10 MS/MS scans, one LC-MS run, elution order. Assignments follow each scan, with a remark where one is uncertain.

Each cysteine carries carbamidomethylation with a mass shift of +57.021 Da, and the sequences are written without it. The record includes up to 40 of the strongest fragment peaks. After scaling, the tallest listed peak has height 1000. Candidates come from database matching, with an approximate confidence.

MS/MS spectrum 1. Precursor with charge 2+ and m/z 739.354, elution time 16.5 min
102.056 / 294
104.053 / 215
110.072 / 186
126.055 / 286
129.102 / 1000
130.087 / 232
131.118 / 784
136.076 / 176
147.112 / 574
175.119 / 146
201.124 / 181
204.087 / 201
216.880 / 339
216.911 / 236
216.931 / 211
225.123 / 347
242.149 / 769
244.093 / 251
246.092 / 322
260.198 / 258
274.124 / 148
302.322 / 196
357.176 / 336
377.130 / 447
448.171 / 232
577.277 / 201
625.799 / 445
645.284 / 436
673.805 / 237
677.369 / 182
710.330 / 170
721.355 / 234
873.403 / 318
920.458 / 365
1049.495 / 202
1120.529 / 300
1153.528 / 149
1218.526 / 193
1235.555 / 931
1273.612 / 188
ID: LQDAENECEKLK selected as M+1 99%
Identified fragments:
102.056 / 294 <imm(E)>
104.053 / 215 <unknown>
110.072 / 186 <unknown>
126.055 / 286 <unknown>
129.102 / 1000 <y1-H2O>
130.087 / 232 <y1-NH3>
131.118 / 784 <unknown>
136.076 / 176 <unknown>
147.112 / 574 <y1>
175.119 / 146 <unknown>
201.124 / 181 <unknown>
204.087 / 201 <unknown>
216.880 / 339 <unknown>
216.911 / 236 <unknown>
216.931 / 211 <unknown>
225.123 / 347 <b2-NH3>
242.149 / 769 <b2>
244.093 / 251 <unknown>
246.092 / 322 <unknown>
260.198 / 258 <y2>
274.124 / 148 <unknown>
302.322 / 196 <unknown>
357.176 / 336 <b3>
377.130 / 447 <unknown>
448.171 / 232 <unknown>
577.277 / 201 <unknown>
625.799 / 445 <unknown>
645.284 / 436 <unknown>
673.805 / 237 <unknown>
677.369 / 182 <y5>
710.330 / 170 <unknown>
721.355 / 234 <unknown>
873.403 / 318 <unknown>
920.458 / 365 <y7>
1049.495 / 202 <y8>
1120.529 / 300 <y9>
1153.528 / 149 <unknown>
1218.526 / 193 <y10-NH3>
1235.555 / 931 <y10>
1273.612 / 188 <unknown>

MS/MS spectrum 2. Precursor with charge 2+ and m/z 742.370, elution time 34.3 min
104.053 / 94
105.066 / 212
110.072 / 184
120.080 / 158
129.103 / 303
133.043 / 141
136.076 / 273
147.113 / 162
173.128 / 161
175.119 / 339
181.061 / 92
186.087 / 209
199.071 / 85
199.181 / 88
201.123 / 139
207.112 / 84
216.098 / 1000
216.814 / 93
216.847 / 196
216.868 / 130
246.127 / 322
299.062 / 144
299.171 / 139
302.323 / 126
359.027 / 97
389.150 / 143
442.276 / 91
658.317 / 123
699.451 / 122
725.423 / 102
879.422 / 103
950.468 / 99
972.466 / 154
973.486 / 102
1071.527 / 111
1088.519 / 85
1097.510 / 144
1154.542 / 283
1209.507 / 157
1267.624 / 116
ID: SQIGPNDIYNAYK selected as M+1 85%
Identified fragments:
104.053 / 94 <unknown>
105.066 / 212 <unknown>
110.072 / 184 <unknown>
120.080 / 158 <unknown>
129.103 / 303 <y1-H2O>
133.043 / 141 <unknown>
136.076 / 273 <imm(Y)>
147.113 / 162 <y1>
173.128 / 161 <unknown>
175.119 / 339 <unknown>
181.061 / 92 <unknown>
186.087 / 209 <unknown>
199.071 / 85 <b2-NH3>
199.181 / 88 <unknown>
201.123 / 139 <unknown>
207.112 / 84 <unknown>
216.098 / 1000 <b2>
216.814 / 93 <unknown>
216.847 / 196 <unknown>
216.868 / 130 <unknown>
246.127 / 322 <unknown>
299.062 / 144 <unknown>
299.171 / 139 <internal-QIG>
302.323 / 126 <unknown>
359.027 / 97 <unknown>
389.150 / 143 <unknown>
442.276 / 91 <unknown>
658.317 / 123 <y5>
699.451 / 122 <unknown>
725.423 / 102 <unknown>
879.422 / 103 <unknown>
950.468 / 99 <unknown>
972.466 / 154 <unknown>
973.486 / 102 <unknown>
1071.527 / 111 <unknown>
1088.519 / 85 <unknown>
1097.510 / 144 <y9>
1154.542 / 283 <y10>
1209.507 / 157 <unknown>
1267.624 / 116 <y11>

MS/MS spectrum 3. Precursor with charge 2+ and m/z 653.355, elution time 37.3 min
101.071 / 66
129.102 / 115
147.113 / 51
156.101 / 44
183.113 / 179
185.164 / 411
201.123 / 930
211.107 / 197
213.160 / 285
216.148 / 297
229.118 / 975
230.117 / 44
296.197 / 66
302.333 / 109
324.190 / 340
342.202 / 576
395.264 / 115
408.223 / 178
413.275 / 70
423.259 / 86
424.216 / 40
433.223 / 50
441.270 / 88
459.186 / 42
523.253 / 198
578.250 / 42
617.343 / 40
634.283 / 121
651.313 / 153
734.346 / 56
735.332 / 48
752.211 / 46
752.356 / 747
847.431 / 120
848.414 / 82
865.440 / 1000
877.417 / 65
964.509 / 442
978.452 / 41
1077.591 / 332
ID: EVLVLTQDNFK 99%
Peptide ends: one end was not made by the enzyme
Identified fragments:
101.071 / 66 <imm(Q)>
129.102 / 115 <y1-H2O>
147.113 / 51 <y1>
156.101 / 44 <unknown>
183.113 / 179 <unknown>
185.164 / 411 <internal-VL-CO>
201.123 / 930 <a2>
211.107 / 197 <b2-H2O>
213.160 / 285 <internal-VL>
216.148 / 297 <unknown>
229.118 / 975 <b2>
230.117 / 44 <unknown>
296.197 / 66 <unknown>
302.333 / 109 <unknown>
324.190 / 340 <b3-H2O>
342.202 / 576 <b3>
395.264 / 115 <unknown>
408.223 / 178 <y3>
413.275 / 70 <a4>
423.259 / 86 <b4-H2O>
424.216 / 40 <y7-H2O++>
433.223 / 50 <y7++>
441.270 / 88 <b4>
459.186 / 42 <internal-TQDN>
523.253 / 198 <y4>
578.250 / 42 <unknown>
617.343 / 40 <unknown>
634.283 / 121 <y5-NH3>
651.313 / 153 <y5>
734.346 / 56 <y6-H2O>
735.332 / 48 <y6-NH3>
752.211 / 46 <unknown>
752.356 / 747 <y6>
847.431 / 120 <y7-H2O>
848.414 / 82 <y7-NH3>
865.440 / 1000 <y7>
877.417 / 65 <unknown>
964.509 / 442 <y8>
978.452 / 41 <unknown>
1077.591 / 332 <y9>

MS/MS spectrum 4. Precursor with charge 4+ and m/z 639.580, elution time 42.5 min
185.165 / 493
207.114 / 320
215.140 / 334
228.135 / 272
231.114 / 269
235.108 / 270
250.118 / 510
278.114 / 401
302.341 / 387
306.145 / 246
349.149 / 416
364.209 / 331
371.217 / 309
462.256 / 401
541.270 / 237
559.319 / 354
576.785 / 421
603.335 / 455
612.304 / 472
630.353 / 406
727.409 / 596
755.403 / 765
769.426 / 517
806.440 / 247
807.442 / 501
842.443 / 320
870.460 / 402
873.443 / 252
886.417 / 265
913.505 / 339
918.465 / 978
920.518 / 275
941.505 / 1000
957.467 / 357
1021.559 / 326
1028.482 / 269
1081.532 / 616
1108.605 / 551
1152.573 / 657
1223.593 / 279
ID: IVDRDGLTALNYAAYYGHVESVK selected as M+1 90%
Identified fragments:
185.165 / 493 <a2>
207.114 / 320 <internal-YA-CO>
215.140 / 334 <internal-LT>
228.135 / 272 <internal-LN>
231.114 / 269 <unknown>
235.108 / 270 <internal-YA>
250.118 / 510 <internal-NY-CO>
278.114 / 401 <internal-NY>
302.341 / 387 <unknown>
306.145 / 246 <internal-YAA>
349.149 / 416 <internal-NYA>
364.209 / 331 <unknown>
371.217 / 309 <unknown>
462.256 / 401 <y4>
541.270 / 237 <y9++>
559.319 / 354 <unknown>
576.785 / 421 <y10++>
603.335 / 455 <unknown>
612.304 / 472 <y11++>
630.353 / 406 <unknown>
727.409 / 596 <unknown>
755.403 / 765 <y7>
769.426 / 517 <b7>
806.440 / 247 <unknown>
807.442 / 501 <unknown>
842.443 / 320 <unknown>
870.460 / 402 <b8>
873.443 / 252 <unknown>
886.417 / 265 <unknown>
913.505 / 339 <a9>
918.465 / 978 <y8>
920.518 / 275 <unknown>
941.505 / 1000 <b9>
957.467 / 357 <unknown>
1021.559 / 326 <unknown>
1028.482 / 269 <unknown>
1081.532 / 616 <y9>
1108.605 / 551 <unknown>
1152.573 / 657 <y10>
1223.593 / 279 <y11>

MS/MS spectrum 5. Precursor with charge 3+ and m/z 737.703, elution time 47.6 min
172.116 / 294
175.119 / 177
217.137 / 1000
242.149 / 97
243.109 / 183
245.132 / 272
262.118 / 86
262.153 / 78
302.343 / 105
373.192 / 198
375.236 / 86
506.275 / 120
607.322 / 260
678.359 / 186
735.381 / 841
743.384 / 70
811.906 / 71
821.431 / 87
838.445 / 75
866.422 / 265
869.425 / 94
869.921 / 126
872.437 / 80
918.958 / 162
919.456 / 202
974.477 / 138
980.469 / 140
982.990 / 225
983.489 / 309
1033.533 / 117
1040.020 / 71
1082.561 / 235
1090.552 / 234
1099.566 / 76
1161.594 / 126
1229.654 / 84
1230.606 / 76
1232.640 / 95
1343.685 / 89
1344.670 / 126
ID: MLQVDRPLEFNMGATMLSR selected as M+2 99%
Identified fragments:
172.116 / 294 <unknown>
175.119 / 177 <y1>
217.137 / 1000 <a2>
242.149 / 97 <internal-LQ>
243.109 / 183 <unknown>
245.132 / 272 <b2>
262.118 / 86 <internal-FN>
262.153 / 78 <y2>
302.343 / 105 <unknown>
373.192 / 198 <b3>
375.236 / 86 <y3>
506.275 / 120 <y4>
607.322 / 260 <y5>
678.359 / 186 <y6>
735.381 / 841 <y7>
743.384 / 70 <b6>
811.906 / 71 <y14++>
821.431 / 87 <unknown>
838.445 / 75 <unknown>
866.422 / 265 <y8>
869.425 / 94 <y15++>
869.921 / 126 <y15++ isotope>
872.437 / 80 <unknown>
918.958 / 162 <y16++>
919.456 / 202 <y16++ isotope>
974.477 / 138 <b17++>
980.469 / 140 <y9>
982.990 / 225 <y17++>
983.489 / 309 <y17++ isotope>
1033.533 / 117 <unknown>
1040.020 / 71 <unknown>
1082.561 / 235 <b9>
1090.552 / 234 <unknown>
1099.566 / 76 <unknown>
1161.594 / 126 <unknown>
1229.654 / 84 <unknown>
1230.606 / 76 <unknown>
1232.640 / 95 <unknown>
1343.685 / 89 <b11>
1344.670 / 126 <unknown>

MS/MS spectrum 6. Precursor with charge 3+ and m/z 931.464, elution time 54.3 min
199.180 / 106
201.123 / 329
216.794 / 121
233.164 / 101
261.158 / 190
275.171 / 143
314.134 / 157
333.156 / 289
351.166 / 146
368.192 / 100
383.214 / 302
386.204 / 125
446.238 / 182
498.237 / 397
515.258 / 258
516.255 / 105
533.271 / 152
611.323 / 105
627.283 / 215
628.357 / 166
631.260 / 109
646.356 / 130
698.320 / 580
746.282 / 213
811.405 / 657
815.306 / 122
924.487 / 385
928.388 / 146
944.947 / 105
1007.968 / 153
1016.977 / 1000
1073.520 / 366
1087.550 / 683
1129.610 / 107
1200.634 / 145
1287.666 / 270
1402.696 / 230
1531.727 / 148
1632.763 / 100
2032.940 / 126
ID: SIGQFIIPTDSTEDSIYILAEDHAR selected as M+1 99%
Identified fragments:
199.180 / 106 <unknown>
201.123 / 329 <b2>
216.794 / 121 <unknown>
233.164 / 101 <internal-FI-CO>
261.158 / 190 <internal-FI>
275.171 / 143 <unknown>
314.134 / 157 <internal-PTD>
333.156 / 289 <internal-GQF>
351.166 / 146 <unknown>
368.192 / 100 <b4-H2O>
383.214 / 302 <y3>
386.204 / 125 <b4>
446.238 / 182 <internal-IGQF>
498.237 / 397 <y4>
515.258 / 258 <b5-H2O>
516.255 / 105 <unknown>
533.271 / 152 <b5>
611.323 / 105 <unknown>
627.283 / 215 <y5>
628.357 / 166 <unknown>
631.260 / 109 <internal-PTDSTE>
646.356 / 130 <b6>
698.320 / 580 <y6>
746.282 / 213 <unknown>
811.405 / 657 <y7>
815.306 / 122 <unknown>
924.487 / 385 <y8>
928.388 / 146 <unknown>
944.947 / 105 <unknown>
1007.968 / 153 <y18-H2O++>
1016.977 / 1000 <y18++>
1073.520 / 366 <y19++>
1087.550 / 683 <y9>
1129.610 / 107 <unknown>
1200.634 / 145 <y10>
1287.666 / 270 <y11>
1402.696 / 230 <y12>
1531.727 / 148 <y13>
1632.763 / 100 <unknown>
2032.940 / 126 <y18>

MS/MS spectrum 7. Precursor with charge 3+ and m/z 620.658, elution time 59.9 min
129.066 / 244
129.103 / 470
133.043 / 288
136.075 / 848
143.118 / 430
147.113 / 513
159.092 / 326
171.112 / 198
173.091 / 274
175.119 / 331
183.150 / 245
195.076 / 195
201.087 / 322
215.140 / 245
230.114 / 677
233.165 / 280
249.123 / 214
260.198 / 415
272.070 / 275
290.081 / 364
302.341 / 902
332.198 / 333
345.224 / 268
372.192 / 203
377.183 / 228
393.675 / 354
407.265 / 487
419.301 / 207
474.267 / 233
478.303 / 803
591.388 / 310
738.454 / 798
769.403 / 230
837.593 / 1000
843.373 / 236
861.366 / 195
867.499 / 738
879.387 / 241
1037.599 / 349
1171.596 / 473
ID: TQFQDTTGLEFIAFLK selected as M+1 99%
Identified fragments:
129.066 / 244 <unknown>
129.103 / 470 <y1-H2O>
133.043 / 288 <unknown>
136.075 / 848 <unknown>
143.118 / 430 <unknown>
147.113 / 513 <y1>
159.092 / 326 <unknown>
171.112 / 198 <unknown>
173.091 / 274 <unknown>
175.119 / 331 <unknown>
183.150 / 245 <unknown>
195.076 / 195 <unknown>
201.087 / 322 <unknown>
215.140 / 245 <unknown>
230.114 / 677 <b2>
233.165 / 280 <unknown>
249.123 / 214 <unknown>
260.198 / 415 <y2>
272.070 / 275 <unknown>
290.081 / 364 <unknown>
302.341 / 902 <unknown>
332.198 / 333 <internal-FIA>
345.224 / 268 <unknown>
372.192 / 203 <unknown>
377.183 / 228 <b3>
393.675 / 354 <unknown>
407.265 / 487 <y3>
419.301 / 207 <unknown>
474.267 / 233 <unknown>
478.303 / 803 <y4>
591.388 / 310 <y5>
738.454 / 798 <y6>
769.403 / 230 <unknown>
837.593 / 1000 <unknown>
843.373 / 236 <unknown>
861.366 / 195 <unknown>
867.499 / 738 <y7>
879.387 / 241 <b8>
1037.599 / 349 <y9>
1171.596 / 473 <unknown>

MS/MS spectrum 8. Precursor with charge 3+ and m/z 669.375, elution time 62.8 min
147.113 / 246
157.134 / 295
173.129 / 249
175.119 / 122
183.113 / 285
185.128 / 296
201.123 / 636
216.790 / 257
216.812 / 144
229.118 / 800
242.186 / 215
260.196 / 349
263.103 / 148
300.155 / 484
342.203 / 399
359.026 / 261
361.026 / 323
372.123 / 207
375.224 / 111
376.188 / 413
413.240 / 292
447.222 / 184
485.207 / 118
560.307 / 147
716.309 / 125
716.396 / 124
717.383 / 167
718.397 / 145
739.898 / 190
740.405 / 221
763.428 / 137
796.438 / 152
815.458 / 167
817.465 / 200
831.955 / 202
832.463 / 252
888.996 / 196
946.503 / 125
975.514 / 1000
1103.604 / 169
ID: LDLAIFDLKPDFLQDIK selected as M+2 99%
Identified fragments:
147.113 / 246 <y1>
157.134 / 295 <internal-LA-CO>
173.129 / 249 <unknown>
175.119 / 122 <unknown>
183.113 / 285 <unknown>
185.128 / 296 <internal-LA>
201.123 / 636 <a2>
216.790 / 257 <unknown>
216.812 / 144 <unknown>
229.118 / 800 <b2>
242.186 / 215 <y2-H2O>
260.196 / 349 <y2>
263.103 / 148 <internal-FD>
300.155 / 484 <internal-DLA>
342.203 / 399 <b3>
359.026 / 261 <unknown>
361.026 / 323 <unknown>
372.123 / 207 <unknown>
375.224 / 111 <y3>
376.188 / 413 <internal-IFD>
413.240 / 292 <b4>
447.222 / 184 <internal-AIFD>
485.207 / 118 <unknown>
560.307 / 147 <unknown>
716.309 / 125 <unknown>
716.396 / 124 <unknown>
717.383 / 167 <unknown>
718.397 / 145 <unknown>
739.898 / 190 <y12++>
740.405 / 221 <y12++ isotope>
763.428 / 137 <y6>
796.438 / 152 <y13++>
815.458 / 167 <unknown>
817.465 / 200 <unknown>
831.955 / 202 <y14++>
832.463 / 252 <y14++ isotope>
888.996 / 196 <unknown>
946.503 / 125 <unknown>
975.514 / 1000 <y8>
1103.604 / 169 <y9>

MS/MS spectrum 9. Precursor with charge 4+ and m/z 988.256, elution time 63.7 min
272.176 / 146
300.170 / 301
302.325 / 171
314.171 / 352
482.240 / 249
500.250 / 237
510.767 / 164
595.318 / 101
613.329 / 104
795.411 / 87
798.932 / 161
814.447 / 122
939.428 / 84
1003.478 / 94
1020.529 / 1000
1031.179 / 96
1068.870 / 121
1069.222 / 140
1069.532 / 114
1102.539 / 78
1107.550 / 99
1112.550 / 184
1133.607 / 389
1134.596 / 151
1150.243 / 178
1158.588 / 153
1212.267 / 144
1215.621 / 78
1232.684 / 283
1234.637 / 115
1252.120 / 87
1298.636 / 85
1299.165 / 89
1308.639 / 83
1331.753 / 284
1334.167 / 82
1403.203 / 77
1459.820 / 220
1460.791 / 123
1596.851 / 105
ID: EAIWLMLDATHAQMANEVDIVHQVVIPQNVMLYR selected as M+2 80%; EAIWLMLDATHAQ[Deamidated]MANEVDIVHQVVIPQNVMLYR selected as M+1 5%
Either deamidation, or the instrument picked a heavier isotope.
Identified fragments (first sequence):
272.176 / 146 <internal-IW-CO>
300.170 / 301 <internal-IW>
302.325 / 171 <unknown>
314.171 / 352 <b3>
482.240 / 249 <b4-H2O>
500.250 / 237 <b4>
510.767 / 164 <y8++>
595.318 / 101 <b5-H2O>
613.329 / 104 <b5>
795.411 / 87 <y6>
798.932 / 161 <y13++>
814.447 / 122 <unknown>
939.428 / 84 <unknown>
1003.478 / 94 <y8-NH3>
1020.529 / 1000 <y8>
1031.179 / 96 <y27+++>
1068.870 / 121 <y28+++>
1069.222 / 140 <unknown>
1069.532 / 114 <unknown>
1102.539 / 78 <unknown>
1107.550 / 99 <unknown>
1112.550 / 184 <y29+++>
1133.607 / 389 <y9>
1134.596 / 151 <unknown>
1150.243 / 178 <y30+++>
1158.588 / 153 <unknown>
1212.267 / 144 <y31+++>
1215.621 / 78 <unknown>
1232.684 / 283 <y10>
1234.637 / 115 <y21++>
1252.120 / 87 <unknown>
1298.636 / 85 <unknown>
1299.165 / 89 <unknown>
1308.639 / 83 <unknown>
1331.753 / 284 <y11>
1334.167 / 82 <y23++>
1403.203 / 77 <unknown>
1459.820 / 220 <y12>
1460.791 / 123 <unknown>
1596.851 / 105 <y13>

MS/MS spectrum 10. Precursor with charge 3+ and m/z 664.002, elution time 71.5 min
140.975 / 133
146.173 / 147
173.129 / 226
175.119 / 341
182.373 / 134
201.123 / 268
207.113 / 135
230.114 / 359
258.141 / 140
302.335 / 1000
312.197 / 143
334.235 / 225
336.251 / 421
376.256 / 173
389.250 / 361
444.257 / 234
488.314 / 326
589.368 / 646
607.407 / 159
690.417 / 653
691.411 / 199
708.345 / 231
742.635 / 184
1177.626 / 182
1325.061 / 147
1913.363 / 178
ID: KETFTTYADNQTTVTIR selected as M+1 90%
Identified fragments:
140.975 / 133 <unknown>
146.173 / 147 <unknown>
173.129 / 226 <unknown>
175.119 / 341 <y1>
182.373 / 134 <unknown>
201.123 / 268 <unknown>
207.113 / 135 <unknown>
230.114 / 359 <unknown>
258.141 / 140 <b2>
302.335 / 1000 <unknown>
312.197 / 143 <unknown>
334.235 / 225 <unknown>
336.251 / 421 <unknown>
376.256 / 173 <unknown>
389.250 / 361 <y3>
444.257 / 234 <unknown>
488.314 / 326 <y4>
589.368 / 646 <y5>
607.407 / 159 <unknown>
690.417 / 653 <y6>
691.411 / 199 <unknown>
708.345 / 231 <b6>
742.635 / 184 <unknown>
1177.626 / 182 <unknown>
1325.061 / 147 <unknown>
1913.363 / 178 <unknown>

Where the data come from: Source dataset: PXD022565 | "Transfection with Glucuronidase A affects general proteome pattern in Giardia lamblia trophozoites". This sample is of Giardia duodenalis assemblage B origin. Recorded for this sample: strain: WBC6; material: trophozoites; genotype: wild type (untransfected); medium: modified TYI-S-33. Digestion enzyme: trypsin. These are HCD spectra acquired on Q Exactive HF.